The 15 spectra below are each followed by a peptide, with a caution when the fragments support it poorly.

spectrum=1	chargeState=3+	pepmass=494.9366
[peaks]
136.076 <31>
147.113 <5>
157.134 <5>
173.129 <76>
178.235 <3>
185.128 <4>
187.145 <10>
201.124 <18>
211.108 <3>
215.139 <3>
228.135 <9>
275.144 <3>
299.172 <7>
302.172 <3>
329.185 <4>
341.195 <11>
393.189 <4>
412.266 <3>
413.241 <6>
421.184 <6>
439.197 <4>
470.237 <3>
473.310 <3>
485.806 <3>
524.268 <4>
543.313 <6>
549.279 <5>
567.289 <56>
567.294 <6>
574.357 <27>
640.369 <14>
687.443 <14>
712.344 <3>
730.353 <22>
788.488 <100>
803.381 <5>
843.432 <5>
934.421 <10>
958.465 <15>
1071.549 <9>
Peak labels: {"147.113": "y1 +K", "341.195": "y3 +GH", "470.237": "y4 +E", "567.289": "y5 +P", "730.353": "y6 +Y", "843.432": "y7 +I", "958.465": "y8 +D", "1071.549": "y9 +L", "228.135": "b2 +VQ", "299.172": "b3 +A", "640.369": "b6 +LLD", "549.279": "y5-18", "275.144": "y5-18^2", "712.344": "y6-18", "211.108": "b2-17", "413.241": "int. ALLD", "421.184": "int. PEGH", "136.076": "Y immonium"}
Candidate peptides:
1) VQALLDIYPEGHK | very high, 99%
Calculated mass: 1481.7878 Da
Backbone bonds with an ion: 10 of 12
Observed mass: 1481.788 Da

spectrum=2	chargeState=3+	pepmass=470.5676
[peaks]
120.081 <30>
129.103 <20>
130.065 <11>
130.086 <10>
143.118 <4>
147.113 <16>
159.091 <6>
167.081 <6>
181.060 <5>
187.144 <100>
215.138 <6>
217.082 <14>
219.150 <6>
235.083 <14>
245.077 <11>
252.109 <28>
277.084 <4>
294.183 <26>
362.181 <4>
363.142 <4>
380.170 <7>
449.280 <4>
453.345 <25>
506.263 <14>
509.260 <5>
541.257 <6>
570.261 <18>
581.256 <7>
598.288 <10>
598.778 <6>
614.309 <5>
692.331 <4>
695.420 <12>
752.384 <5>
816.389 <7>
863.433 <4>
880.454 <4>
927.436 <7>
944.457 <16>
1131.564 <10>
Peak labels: {"147.113": "y1 +K", "294.183": "y2 +F", "570.261": "y4 +M[Oxidation]E", "816.389": "y6 +FV", "944.457": "y7 +Q", "541.257": "y8^2 +H", "598.288": "y9^2 +N", "215.138": "b2 +TI", "129.103": "y1-18", "130.086": "y1-17", "506.263": "y4-64", "880.454": "y7-64", "927.436": "y7-17", "509.260": "y8-64^2", "1131.564": "y9-64", "362.181": "b6-18^2", "187.144": "a2", "252.109": "int. NH", "277.084": "int. M[Oxidation]E", "380.170": "int. NHQ", "120.081": "F immonium"}
Candidate peptides:
1) TINHQFVM[Oxidation]EFK | very high, 99%
Calculated mass: 1408.6809 Da
Backbone bonds with an ion: 7 of 10
Observed mass: 1408.681 Da

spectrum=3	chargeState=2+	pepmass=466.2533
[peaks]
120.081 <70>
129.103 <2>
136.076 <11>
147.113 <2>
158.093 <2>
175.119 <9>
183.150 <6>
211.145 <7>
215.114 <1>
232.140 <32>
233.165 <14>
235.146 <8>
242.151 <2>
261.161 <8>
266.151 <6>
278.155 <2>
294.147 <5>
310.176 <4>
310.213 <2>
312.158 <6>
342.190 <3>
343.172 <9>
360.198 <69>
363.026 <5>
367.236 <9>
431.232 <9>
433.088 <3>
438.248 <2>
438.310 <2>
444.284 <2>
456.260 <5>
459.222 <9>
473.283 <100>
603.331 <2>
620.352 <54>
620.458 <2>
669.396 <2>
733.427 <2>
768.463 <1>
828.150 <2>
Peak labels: {"175.119": "y1 +R", "232.140": "y2 +G", "360.198": "y3 +Q", "473.283": "y4 +L", "620.352": "y5 +F", "733.427": "y6 +L", "312.158": "b3 +[Gln->pyro-Glu]-QSL", "459.222": "b4 +F", "158.093": "y1-17", "215.114": "y2-17", "342.190": "y3-18", "343.172": "y3-17", "456.260": "y4-17", "603.331": "y5-17", "294.147": "b3-18", "431.232": "a4", "233.165": "int. LF-28", "242.151": "int. LQ", "261.161": "int. LF", "120.081": "F immonium"}
Candidate peptides:
1) [Gln->pyro-Glu]-QSLFLQGR | very high, 99%
Calculated mass: 930.4923 Da
Backbone bonds with an ion: 6 of 7
Observed mass: 930.492 Da

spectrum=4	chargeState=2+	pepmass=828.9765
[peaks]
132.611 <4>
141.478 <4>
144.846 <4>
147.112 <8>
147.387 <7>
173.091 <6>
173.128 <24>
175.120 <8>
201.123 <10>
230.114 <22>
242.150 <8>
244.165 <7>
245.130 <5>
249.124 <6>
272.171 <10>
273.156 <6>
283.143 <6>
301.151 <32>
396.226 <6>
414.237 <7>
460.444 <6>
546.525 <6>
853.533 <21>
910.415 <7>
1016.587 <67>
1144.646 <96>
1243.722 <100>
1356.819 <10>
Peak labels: {"175.120": "y1 +R", "272.171": "y2 +P", "853.533": "y8", "1016.587": "y9 +Y", "1144.646": "y10 +Q", "1243.722": "y11 +V", "1356.819": "y12 +I", "173.091": "b2 +TA", "230.114": "b3 +G", "301.151": "b4 +A", "414.237": "b5 +I", "283.143": "b4-18", "396.226": "b5-18", "273.156": "a4", "242.150": "int. GAI"}
Candidate peptides:
1) TAGAIVQYAVVQALPR | very high, 99%
Calculated mass: 1655.9359 Da
Backbone bonds with an ion: 9 of 15
Observed mass: 1655.938 Da

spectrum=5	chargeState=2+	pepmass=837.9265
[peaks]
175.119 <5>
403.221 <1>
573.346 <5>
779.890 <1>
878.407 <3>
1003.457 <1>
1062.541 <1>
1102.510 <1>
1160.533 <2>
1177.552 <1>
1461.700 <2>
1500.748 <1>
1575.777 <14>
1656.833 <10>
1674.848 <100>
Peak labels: {"175.119": "y1 +R", "573.346": "y4 +ELR", "1177.552": "y9", "1575.777": "y13", "1102.510": "b10", "1500.748": "b13 +ELR", "1160.533": "y9-17", "1461.700": "y12-17", "779.890": "y13-17^2", "1674.848": "precursor"}
Candidate peptides:
1) VPTSLSSEWDELRR | high, 90%
Calculated mass: 1673.8373 Da
Backbone bonds with an ion: 4 of 13
Observed mass: 1673.838 Da

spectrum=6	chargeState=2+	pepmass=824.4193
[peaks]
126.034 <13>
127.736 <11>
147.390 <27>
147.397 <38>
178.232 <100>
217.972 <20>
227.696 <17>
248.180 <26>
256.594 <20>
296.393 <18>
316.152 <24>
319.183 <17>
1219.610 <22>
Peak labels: {"1219.610": "y11", "316.152": "b3 +SDI"}
Candidate peptides:
1) SDILDDVISSVVEEK | low, 60%
2) something unlisted | low, 40%
Observed mass: 1646.824 Da

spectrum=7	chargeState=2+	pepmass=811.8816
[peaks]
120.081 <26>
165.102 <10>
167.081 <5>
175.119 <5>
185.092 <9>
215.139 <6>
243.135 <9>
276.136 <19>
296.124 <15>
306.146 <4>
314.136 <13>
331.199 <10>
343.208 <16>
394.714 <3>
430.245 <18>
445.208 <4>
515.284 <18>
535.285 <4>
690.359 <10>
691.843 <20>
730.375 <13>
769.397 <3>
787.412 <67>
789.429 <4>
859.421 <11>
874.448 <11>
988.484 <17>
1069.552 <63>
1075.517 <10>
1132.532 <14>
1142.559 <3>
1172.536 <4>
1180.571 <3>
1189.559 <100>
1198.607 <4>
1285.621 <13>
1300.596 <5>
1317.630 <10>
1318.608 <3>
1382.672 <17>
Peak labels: {"175.119": "y1 +R", "343.208": "y3 +PA", "430.245": "y4 +S", "690.359": "y6 +PY", "787.412": "y7 +P", "874.448": "y8 +S", "988.484": "y9 +N", "1075.517": "y10 +S", "1132.532": "y11 +G", "1189.559": "y12 +G", "1317.630": "y13 +Q", "306.146": "b3 +SAF", "769.397": "y7-18", "1172.536": "y12-17", "1300.596": "y13-17", "167.081": "int. SP-18", "185.092": "int. SP", "276.136": "int. FQ", "445.208": "int. SPPY", "120.081": "F immonium"}
Candidate peptides:
1) SAFQGGSNSPPYSPAR | very high, 99%
Calculated mass: 1621.7485 Da
Backbone bonds with an ion: 11 of 15
Observed mass: 1621.749 Da

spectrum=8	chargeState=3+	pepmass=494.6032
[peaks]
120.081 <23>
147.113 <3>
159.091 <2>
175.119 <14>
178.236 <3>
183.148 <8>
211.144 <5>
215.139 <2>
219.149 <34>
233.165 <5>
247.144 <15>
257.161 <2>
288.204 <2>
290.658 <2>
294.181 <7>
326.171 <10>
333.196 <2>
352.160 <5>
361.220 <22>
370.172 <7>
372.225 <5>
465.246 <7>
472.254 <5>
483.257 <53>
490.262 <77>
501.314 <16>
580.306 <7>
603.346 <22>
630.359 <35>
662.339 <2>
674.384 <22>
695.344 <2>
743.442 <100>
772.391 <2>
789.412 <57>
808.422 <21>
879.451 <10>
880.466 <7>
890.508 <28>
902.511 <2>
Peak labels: {"175.119": "y1 +R", "361.220": "y3 +SV", "490.262": "y4 +E", "603.346": "y5 +I", "674.384": "y6 +A", "789.412": "y7 +D", "211.144": "b2 +LP", "483.257": "b5 +GSQ", "580.306": "b6 +P", "808.422": "b8 +LD", "879.451": "b9 +A", "257.161": "y2-17", "472.254": "y4-18", "772.391": "y7-17", "465.246": "b5-18", "183.148": "a2", "326.171": "int. PLD", "370.172": "int. PGSQ"}
Candidate peptides:
1) LPGSQPLDAIESVR | very high, 98%
Calculated mass: 1480.7886 Da
Backbone bonds with an ion: 9 of 13
Observed mass: 1480.788 Da

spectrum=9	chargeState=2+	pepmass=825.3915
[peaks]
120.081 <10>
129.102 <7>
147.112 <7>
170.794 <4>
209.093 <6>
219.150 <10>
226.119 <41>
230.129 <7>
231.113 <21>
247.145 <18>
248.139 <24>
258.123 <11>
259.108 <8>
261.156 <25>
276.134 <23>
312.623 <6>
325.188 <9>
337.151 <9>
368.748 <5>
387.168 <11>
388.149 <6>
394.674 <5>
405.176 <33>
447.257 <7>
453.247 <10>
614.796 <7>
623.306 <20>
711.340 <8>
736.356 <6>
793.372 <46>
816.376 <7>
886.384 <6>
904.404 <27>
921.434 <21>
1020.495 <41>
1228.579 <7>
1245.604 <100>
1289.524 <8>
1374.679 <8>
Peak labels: {"147.112": "y1 +K", "261.156": "y2 +N", "447.257": "y4 +SV", "736.356": "y7 +SSD", "793.372": "y8 +G", "921.434": "y9 +Q", "1020.495": "y10 +V", "1245.604": "y12 +PQ", "623.306": "y12^2", "276.134": "b2 +QF", "405.176": "b3 +E", "129.102": "y1-18", "904.404": "y9-17", "1228.579": "y12-17", "614.796": "y12-17^2", "258.123": "b2-18", "259.108": "b2-17", "387.168": "b3-18", "388.149": "b3-17", "711.340": "b6-18", "248.139": "a2", "816.376": "precursor-18^2", "226.119": "int. PQ", "325.188": "int. PQV", "453.247": "int. PQVQ", "120.081": "F immonium"}
Candidate peptides:
1) QFEPQVQGSSDSVNK | very high, 99%
Calculated mass: 1648.7693 Da
Backbone bonds with an ion: 9 of 14
Observed mass: 1648.768 Da

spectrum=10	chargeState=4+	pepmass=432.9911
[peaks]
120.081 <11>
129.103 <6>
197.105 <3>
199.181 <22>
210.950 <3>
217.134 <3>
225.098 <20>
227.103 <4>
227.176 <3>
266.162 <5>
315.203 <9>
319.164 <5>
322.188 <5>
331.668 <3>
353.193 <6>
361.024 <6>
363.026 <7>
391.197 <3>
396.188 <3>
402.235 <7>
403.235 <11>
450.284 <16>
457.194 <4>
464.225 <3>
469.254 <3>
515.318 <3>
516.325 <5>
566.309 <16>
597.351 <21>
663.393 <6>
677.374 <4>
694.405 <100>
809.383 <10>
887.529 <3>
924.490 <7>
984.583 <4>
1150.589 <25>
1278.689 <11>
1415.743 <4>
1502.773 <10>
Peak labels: {"450.284": "y3 +FRK", "597.351": "y4 +F", "694.405": "y5 +P", "924.490": "y7 +TE", "1150.589": "y9 +PE", "1278.689": "y10 +K", "1415.743": "y11 +H", "1502.773": "y12 +S", "227.176": "b2 +LI", "403.235": "b7^2", "129.103": "y1-18", "677.374": "y5-17", "217.134": "b4-18^2", "199.181": "a2", "197.105": "int. SH-28", "225.098": "int. SH", "227.103": "int. PE", "266.162": "int. HK", "353.193": "int. SHK", "457.194": "int. PETE", "120.081": "F immonium"}
Candidate peptides:
1) LISHKPETEPFFRK | very high, 99%
Calculated mass: 1727.9359 Da
Backbone bonds with an ion: 8 of 13
Observed mass: 1727.935 Da

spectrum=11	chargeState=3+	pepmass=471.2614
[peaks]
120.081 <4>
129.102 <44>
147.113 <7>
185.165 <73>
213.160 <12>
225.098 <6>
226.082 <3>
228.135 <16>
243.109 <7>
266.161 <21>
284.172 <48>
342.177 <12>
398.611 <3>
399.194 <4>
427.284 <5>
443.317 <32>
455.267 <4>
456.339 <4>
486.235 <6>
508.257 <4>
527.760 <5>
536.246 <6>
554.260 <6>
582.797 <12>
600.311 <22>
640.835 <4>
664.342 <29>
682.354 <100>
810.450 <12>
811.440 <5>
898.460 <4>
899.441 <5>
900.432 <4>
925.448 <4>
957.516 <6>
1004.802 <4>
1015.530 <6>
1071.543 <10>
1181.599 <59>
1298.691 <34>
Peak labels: {"147.113": "y1 +K", "284.172": "y2 +H", "399.194": "y3 +D", "486.235": "y4 +S", "682.354": "y6 +PV", "810.450": "y7 +K", "957.516": "y8 +F", "1071.543": "y9 +N", "600.311": "y10^2 +Q", "1298.691": "y11 +V", "213.160": "b2 +IV", "455.267": "b4 +QN", "129.102": "y1-18", "266.161": "y2-18", "664.342": "y6-18", "1181.599": "y10-18", "640.835": "y11-18^2", "185.165": "a2", "228.135": "int. VQ", "243.109": "int. QN", "342.177": "int. VQN", "536.246": "int. PVSDH", "120.081": "F immonium"}
Candidate peptides:
1) IVQNFKPVSDHK | very high, 99%
Calculated mass: 1410.7619 Da
Backbone bonds with an ion: 10 of 11
Observed mass: 1410.762 Da

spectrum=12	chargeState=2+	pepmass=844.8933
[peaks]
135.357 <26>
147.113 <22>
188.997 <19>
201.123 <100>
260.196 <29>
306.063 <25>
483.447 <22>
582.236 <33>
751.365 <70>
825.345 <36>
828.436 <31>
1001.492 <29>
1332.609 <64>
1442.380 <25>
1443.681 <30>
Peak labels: {"147.113": "y1 +K", "260.196": "y2 +I", "751.365": "y6", "1001.492": "y8 +HI", "1332.609": "y11 +SDE", "825.345": "b7", "201.123": "a2"}
Candidate peptides:
1) DLQSDEHITC[Carbamidomethyl]TEIK | high, 90%
Calculated mass: 1687.7723 Da
Backbone bonds with an ion: 6 of 13
Observed mass: 1687.772 Da

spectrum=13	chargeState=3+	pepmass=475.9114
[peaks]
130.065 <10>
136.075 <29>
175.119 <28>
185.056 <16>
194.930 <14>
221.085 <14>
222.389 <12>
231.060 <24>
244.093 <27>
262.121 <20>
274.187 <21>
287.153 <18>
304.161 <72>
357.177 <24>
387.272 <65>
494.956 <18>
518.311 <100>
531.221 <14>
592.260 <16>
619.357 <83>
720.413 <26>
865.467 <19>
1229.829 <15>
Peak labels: {"175.119": "y1 +R", "274.187": "y2 +V", "387.272": "y3 +L", "518.311": "y4 +M", "619.357": "y5 +T", "720.413": "y6 +T", "357.177": "b3 +LDQ", "865.467": "y7-18", "244.093": "int. DQ", "136.075": "Y immonium"}
Candidate peptides:
1) LDQWYTTMLVR | very high, 99%
Calculated mass: 1424.7122 Da
Backbone bonds with an ion: 7 of 10
Observed mass: 1424.712 Da

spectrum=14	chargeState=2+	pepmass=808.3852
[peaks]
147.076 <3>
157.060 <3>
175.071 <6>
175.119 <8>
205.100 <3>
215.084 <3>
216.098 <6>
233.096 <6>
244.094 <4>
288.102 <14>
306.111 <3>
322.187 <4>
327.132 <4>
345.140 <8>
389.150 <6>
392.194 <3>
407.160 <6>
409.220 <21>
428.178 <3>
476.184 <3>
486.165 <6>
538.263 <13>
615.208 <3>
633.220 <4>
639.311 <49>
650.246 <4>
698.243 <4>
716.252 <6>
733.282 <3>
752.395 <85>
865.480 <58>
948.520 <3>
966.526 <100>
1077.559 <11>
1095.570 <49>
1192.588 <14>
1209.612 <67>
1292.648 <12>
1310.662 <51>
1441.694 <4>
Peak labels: {"175.119": "y1 +R", "322.187": "y2 +F", "409.220": "y3 +S", "538.263": "y4 +E", "639.311": "y5 +T", "752.395": "y6 +I", "865.480": "y7 +I", "966.526": "y8 +T", "1095.570": "y9 +E", "1209.612": "y10 +N", "1310.662": "y11 +T", "1441.694": "y12 +M", "175.071": "b2 +SS", "306.111": "b3 +M", "407.160": "b4 +T", "650.246": "b6 +NE", "392.194": "y3-17", "948.520": "y8-18", "1077.559": "y9-18", "1192.588": "y10-17", "1292.648": "y11-18", "157.060": "b2-18", "288.102": "b3-18", "389.150": "b4-18", "633.220": "b6-17", "733.282": "b7-18", "147.076": "a2", "205.100": "int. MT-28", "215.084": "int. MT-18", "216.098": "int. TN", "233.096": "int. MT", "244.094": "int. NE", "327.132": "int. TNE-18", "345.140": "int. TNE", "476.184": "int. MTNE"}
Candidate peptides:
1) SSMTNETIITESFR | very high, 99%
Calculated mass: 1614.7559 Da
Backbone bonds with an ion: 12 of 13
Observed mass: 1614.756 Da

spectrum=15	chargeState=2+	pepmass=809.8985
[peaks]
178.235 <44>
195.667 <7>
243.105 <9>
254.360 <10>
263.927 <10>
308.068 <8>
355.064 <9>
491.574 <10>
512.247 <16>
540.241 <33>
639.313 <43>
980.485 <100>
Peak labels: {"540.241": "b5", "639.313": "b6 +V", "980.485": "b9 +PIM", "512.247": "a5"}
Candidate peptides:
1) LSSDHVPIMYTNNK | low, 60%
2) something unlisted | low, 40%
Observed mass: 1617.782 Da

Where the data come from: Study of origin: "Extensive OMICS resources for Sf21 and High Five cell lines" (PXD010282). Organisms in this study: Spodoptera frugiperda and Trichoplusia ni. Enzyme: trypsin. Fragment peaks have been charge-reduced to 1+ wherever their charge could be determined.